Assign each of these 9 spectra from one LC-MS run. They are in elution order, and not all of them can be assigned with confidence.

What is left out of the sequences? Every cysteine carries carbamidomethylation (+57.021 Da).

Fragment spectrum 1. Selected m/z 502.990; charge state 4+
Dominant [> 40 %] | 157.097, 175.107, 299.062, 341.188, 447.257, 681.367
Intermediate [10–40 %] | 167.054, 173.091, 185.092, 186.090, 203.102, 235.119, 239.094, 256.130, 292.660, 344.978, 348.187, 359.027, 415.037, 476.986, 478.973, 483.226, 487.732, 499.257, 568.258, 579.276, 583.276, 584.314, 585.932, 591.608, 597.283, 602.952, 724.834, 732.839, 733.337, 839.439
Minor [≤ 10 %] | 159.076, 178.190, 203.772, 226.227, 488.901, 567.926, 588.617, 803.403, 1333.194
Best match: TTANR[+0.9840]NHTDSAGTPHVSGGK
Reliability: outside chance, 35%
Also possible: TTANRN[+0.9840]HTDSAGTPHVSGGK, outside chance, 30%; TTAN[+0.9840]RNHTDSAGTPHVSGGK, outside chance, 20%
The peaks do not settle the modification site.
Precursor neutral mass: 2007.931 Da
Marked peaks for the leading candidate:
- 348.19: y4
- 447.26: y5
- 584.31: y6
- 292.66: y6++
- 681.37: y7
- 341.19: y7++
- 839.44: y9
- 499.26: y11++
- 732.84: y15++
- 488.90: y15+++
- 579.28: y17+++
- 602.95: y18+++
- 203.10: b2
- 185.09: b2-H2O
- 256.13: b3-H2O
- 175.11: a2
- 159.08: internal-SA
- 173.09: internal-TA
- 235.12: internal-PH
- 733.34: y15++ M+1

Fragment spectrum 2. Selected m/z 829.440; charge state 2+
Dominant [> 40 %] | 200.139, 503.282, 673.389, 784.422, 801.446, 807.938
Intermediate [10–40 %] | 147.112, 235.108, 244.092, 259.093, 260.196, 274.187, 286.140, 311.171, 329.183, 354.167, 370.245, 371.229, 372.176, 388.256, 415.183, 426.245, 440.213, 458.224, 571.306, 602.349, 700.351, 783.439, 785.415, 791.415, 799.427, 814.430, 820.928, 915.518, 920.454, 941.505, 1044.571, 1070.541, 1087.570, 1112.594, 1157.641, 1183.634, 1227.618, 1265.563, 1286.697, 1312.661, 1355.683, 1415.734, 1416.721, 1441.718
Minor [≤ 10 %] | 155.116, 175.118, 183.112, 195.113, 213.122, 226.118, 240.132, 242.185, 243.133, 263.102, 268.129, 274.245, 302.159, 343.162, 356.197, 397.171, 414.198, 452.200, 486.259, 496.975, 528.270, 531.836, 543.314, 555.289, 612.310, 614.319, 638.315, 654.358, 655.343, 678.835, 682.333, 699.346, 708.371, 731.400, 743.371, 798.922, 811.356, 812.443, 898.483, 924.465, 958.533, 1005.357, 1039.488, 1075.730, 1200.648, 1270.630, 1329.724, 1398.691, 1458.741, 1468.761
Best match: AKEELER[+0.9840]QAVDQIK
Reliability: probable, 90%
Molecular formula: C70H120N20O26 | Precursor neutral mass: 1656.865 Da | Residues the ladder does not order: A1-K2
Marked peaks:
- 147.11: y1
- 260.20: y2
- 388.26: y3
- 503.28: y4
- 602.35: y5
- 673.39: y6
- 801.45: y7
- 958.53: y8
- 1087.57: y9
- 1200.65: y10
- 1458.74: y12
- 200.14: b2
- 329.18: b3
- 458.22: b4
- 571.31: b5
- 700.35: b6
- 1270.63: b11
- 1398.69: b12
- 242.19: y2-H2O
- 370.25: y3-H2O
- 371.23: y3-NH3
- 486.26: y4-NH3
- 783.44: y7-H2O
- 784.42: y7-NH3
- 941.51: y8-NH3
- 1070.54: y9-NH3
- 1183.63: y10-NH3
- 1312.66: y11-NH3
- 1441.72: y12-NH3
- 785.42: y13-NH3++
- 183.11: b2-NH3
- 311.17: b3-H2O
- 440.21: b4-H2O
- 682.33: b6-H2O
- 1039.49: b9-NH3
- 543.31: a5
- 820.93: prec-NH3++
- 243.13: internal-EL
- 244.09: internal-DQ
- 259.09: internal-EE
- 286.14: internal-AVD
- 343.16: internal-VDQ
- 354.17: internal-EEL-H2O
- 372.18: internal-EEL
- 414.20: internal-QAVD

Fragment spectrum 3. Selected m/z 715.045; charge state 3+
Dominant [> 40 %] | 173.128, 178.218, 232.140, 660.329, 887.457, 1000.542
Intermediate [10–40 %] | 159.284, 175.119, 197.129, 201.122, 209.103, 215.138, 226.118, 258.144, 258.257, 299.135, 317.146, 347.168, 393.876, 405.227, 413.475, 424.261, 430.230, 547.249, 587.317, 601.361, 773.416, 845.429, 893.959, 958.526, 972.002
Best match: SLGVSEELQNKLEDVVIDR
Reliability: probable, 90%
Molecular formula: C91H155N25O34 | Precursor neutral mass: 2142.113 Da | Residues the ladder does not order: S1-L2, S5-K11, E13-D14, V15-D18
Marked peaks:
- 175.12: y1
- 601.36: y5
- 845.43: y7
- 958.53: y8
- 893.96: y15++
- 972.00: y17++
- 201.12: b2
- 258.14: b3
- 173.13: a2

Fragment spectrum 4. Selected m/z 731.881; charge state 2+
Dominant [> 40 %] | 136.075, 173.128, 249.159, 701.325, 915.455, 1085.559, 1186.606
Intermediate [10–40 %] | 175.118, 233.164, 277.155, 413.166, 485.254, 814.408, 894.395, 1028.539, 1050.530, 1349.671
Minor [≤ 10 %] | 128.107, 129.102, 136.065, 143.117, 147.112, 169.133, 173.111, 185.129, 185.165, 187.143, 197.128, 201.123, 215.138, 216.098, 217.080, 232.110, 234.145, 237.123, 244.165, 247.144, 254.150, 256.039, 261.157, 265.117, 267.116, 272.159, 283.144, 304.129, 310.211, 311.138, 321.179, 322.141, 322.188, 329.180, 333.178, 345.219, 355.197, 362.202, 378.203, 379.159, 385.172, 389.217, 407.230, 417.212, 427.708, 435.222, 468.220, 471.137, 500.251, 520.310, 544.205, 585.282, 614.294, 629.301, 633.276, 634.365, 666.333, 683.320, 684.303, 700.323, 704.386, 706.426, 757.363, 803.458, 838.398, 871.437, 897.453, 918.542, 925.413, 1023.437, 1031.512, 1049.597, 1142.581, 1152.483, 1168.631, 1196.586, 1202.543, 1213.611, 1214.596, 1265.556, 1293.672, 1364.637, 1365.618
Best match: IYTGITLSEYFR
Reliability: secure, 99%
Molecular formula: C69H103N15O20 | Precursor neutral mass: 1461.747 Da | Residues the ladder does not order: none
Marked peaks:
- 175.12: y1
- 322.19: y2
- 485.25: y3
- 614.29: y4
- 701.33: y5
- 814.41: y6
- 915.46: y7
- 1028.54: y8
- 1085.56: y9
- 1186.61: y10
- 1349.67: y11
- 277.16: b2
- 378.20: b3
- 435.22: b4
- 468.22: y3-NH3
- 683.32: y5-H2O
- 684.30: y5-NH3
- 897.45: y7-H2O
- 666.33: y11-H2O++
- 417.21: b4-H2O
- 249.16: a2
- 407.23: a4
- 173.13: internal-LS-CO
- 187.14: internal-IT-CO
- 197.13: internal-IT-H2O
- 201.12: internal-LS
- 215.14: internal-IT
- 217.08: internal-SE
- 237.12: internal-YT-CO
- 254.15: internal-TGI-H2O
- 265.12: internal-YT
- 272.16: internal-TGI
- 283.14: internal-YF-CO
- 304.13: internal-YTG-H2O
- 311.14: internal-YF
- 322.14: internal-YTG
- 136.08: Imm-Y

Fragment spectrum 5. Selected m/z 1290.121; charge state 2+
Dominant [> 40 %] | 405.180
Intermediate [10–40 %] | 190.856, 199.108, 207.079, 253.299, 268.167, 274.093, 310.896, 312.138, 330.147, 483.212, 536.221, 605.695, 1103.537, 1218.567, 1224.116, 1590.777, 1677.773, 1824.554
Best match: TITSQWKEEDATLSSPAVVMPTMG
Reliability: probable, 90%
Molecular formula: C111H179N27O39S2 | Precursor neutral mass: 2578.227 Da | Residues the ladder does not order: T1-E9, A11-S14, S15-V19, P21-T22, M23-G24
Marked peaks:
- 207.08: y2
- 405.18: y4
- 536.22: y5
- 1103.54: b9
- 1218.57: b10
- 1590.78: b14
- 199.11: internal-PT
- 268.17: internal-PAV
- 312.14: internal-MPT-H2O
- 330.15: internal-MPT

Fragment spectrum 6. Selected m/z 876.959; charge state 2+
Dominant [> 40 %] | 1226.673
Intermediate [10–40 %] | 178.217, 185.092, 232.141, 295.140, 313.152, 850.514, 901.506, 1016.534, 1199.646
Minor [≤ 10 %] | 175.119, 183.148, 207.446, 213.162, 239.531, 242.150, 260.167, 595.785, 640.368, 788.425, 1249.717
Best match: VDPSQPIDLTQLVN[+0.9840]GR
Reliability: probable, 90%
Molecular formula: C75H125N21O27 | Precursor neutral mass: 1751.903 Da | Residues the ladder does not order: V1-Q5, P6-I7, T10-N14
Marked peaks:
- 175.12: y1
- 232.14: y2
- 788.43: y7
- 901.51: y8
- 1016.53: y9
- 1226.67: y11
- 185.09: internal-PS
- 242.15: internal-QL
- 295.14: internal-PSQ-H2O
- 313.15: internal-PSQ

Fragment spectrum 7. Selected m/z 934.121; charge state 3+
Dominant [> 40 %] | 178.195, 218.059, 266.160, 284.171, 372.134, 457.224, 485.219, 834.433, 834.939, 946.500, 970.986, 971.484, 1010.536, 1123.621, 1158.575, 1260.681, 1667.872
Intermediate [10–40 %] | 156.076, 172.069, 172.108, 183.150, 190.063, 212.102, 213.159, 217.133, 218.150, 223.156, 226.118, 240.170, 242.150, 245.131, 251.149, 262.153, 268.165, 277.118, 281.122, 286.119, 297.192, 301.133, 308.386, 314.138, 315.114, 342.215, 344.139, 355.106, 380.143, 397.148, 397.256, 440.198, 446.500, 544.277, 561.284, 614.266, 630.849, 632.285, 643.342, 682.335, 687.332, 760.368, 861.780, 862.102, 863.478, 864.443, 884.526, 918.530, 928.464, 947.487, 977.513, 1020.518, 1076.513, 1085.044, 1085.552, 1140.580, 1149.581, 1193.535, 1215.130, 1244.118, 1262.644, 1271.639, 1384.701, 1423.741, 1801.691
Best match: CGPGLFEVGSEPFYHLFD[-18.0106]GQALLHK
Reliability: favoured, 80%
Precursor neutral mass: 2799.341 Da
Marked peaks:
- 284.17: y2
- 397.26: y3
- 863.48: y8
- 1010.54: y9
- 1123.62: y10
- 1260.68: y11
- 630.85: y11++
- 1423.74: y12
- 1667.87: y14
- 834.43: y14++
- 970.99: y17++
- 1020.52: y18++
- 1085.04: y19++
- 1158.58: y20++
- 1215.13: y21++
- 218.06: b2
- 315.11: b3
- 372.13: b4
- 485.22: b5
- 632.29: b6
- 266.16: y2-H2O
- 1076.51: y19-NH3++
- 1149.58: y20-H2O++
- 614.27: b6-H2O
- 1193.54: b22-H2O++
- 190.06: a2
- 344.14: a4
- 457.22: a5
- 212.10: internal-GPG
- 217.13: internal-PF-CO
- 223.16: internal-HL-CO
- 245.13: internal-PF
- 251.15: internal-HL
- 268.17: internal-PGL
- 277.12: internal-FE
- 544.28: internal-PGLFE
- 561.28: internal-FYHL
- 643.34: internal-PGLFEV
- 834.94: y14++ M+1
- 971.48: y17++ M+1
- 1085.55: y19++ M+1

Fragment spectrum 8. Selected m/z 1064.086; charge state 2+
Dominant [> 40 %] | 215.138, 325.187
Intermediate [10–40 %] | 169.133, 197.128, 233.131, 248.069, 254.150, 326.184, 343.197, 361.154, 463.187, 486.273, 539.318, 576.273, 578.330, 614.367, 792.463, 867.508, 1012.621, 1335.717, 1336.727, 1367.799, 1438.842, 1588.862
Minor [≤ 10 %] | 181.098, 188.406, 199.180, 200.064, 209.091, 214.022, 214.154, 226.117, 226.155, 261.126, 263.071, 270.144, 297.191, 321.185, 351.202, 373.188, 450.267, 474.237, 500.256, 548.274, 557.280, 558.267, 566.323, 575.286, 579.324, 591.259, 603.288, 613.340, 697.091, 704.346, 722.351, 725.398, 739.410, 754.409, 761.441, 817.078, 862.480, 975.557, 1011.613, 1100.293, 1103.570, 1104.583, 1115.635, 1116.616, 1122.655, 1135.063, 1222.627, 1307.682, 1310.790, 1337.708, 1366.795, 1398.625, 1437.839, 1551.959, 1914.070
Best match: SCLITFKPGAFIPGVPVQPV
Reliability: secure, 99%
Molecular formula: C101H159N23O25S | Precursor neutral mass: 2126.157 Da | Residues the ladder does not order: S1-C2, K7-F11, P13-V15, P16-V17, P19-V20
Marked peaks:
- 215.14: y2
- 343.20: y3
- 539.32: y5
- 792.46: y8
- 248.07: b2
- 361.15: b3
- 474.24: b4
- 575.29: b5
- 722.35: b6
- 1222.63: b11
- 1335.72: b12
- 1588.86: b15
- 197.13: y2-H2O
- 325.19: y3-H2O
- 557.28: b5-H2O
- 704.35: b6-H2O
- 226.12: internal-PGA
- 254.15: internal-PGV
- 351.20: internal-PGVP
- 373.19: internal-PGAF
- 450.27: internal-PGVPV
- 486.27: internal-PGAFI
- 578.33: internal-PGVPVQ
- 1336.73: b12 M+1

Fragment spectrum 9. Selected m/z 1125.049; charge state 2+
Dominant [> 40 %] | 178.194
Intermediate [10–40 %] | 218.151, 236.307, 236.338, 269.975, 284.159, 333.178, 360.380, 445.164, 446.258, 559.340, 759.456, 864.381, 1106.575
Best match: TTVNDSNCDQELLSLLLDAK
Reliability: probable, 90%
Molecular formula: C93H157N25O37S | Precursor neutral mass: 2248.083 Da | Residues the ladder does not order: T1-L13, S14-L15, A19-K20
Marked peaks:
- 218.15: y2
- 333.18: y3
- 446.26: y4
- 559.34: y5
- 759.46: y7
- 284.16: b3-H2O

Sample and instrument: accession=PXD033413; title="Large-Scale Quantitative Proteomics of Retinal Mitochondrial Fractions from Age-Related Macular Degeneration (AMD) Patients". This sample is of Homo sapiens origin. Sample conditions: material: retinal pigment epithelium, organelle-enriched fraction; clinical group: early AMD (Minnesota Grading System stage 2). The digesting enzyme was trypsin. The instrument used was Orbitrap Fusion Lumos.